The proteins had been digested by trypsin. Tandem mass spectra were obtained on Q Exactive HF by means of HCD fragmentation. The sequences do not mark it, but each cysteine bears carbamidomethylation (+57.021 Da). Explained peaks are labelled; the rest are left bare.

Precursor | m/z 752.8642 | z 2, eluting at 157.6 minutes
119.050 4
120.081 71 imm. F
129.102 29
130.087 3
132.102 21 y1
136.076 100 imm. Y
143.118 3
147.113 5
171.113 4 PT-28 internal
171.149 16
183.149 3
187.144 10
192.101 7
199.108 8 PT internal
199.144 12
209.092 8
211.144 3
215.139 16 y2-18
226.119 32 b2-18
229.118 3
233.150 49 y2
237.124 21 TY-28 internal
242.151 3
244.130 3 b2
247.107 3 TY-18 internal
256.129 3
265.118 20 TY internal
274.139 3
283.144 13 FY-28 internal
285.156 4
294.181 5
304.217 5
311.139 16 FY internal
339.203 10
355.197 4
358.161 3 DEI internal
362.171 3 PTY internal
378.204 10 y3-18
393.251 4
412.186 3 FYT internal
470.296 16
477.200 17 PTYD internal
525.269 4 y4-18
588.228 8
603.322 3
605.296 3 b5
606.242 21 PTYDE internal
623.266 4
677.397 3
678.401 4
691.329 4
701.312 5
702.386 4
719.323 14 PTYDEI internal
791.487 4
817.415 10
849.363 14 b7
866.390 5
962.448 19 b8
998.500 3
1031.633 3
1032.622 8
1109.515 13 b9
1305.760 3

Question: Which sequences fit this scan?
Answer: DKPTYDEIFYTL
Estimated confidence: 0.99
Close rivals: none in contention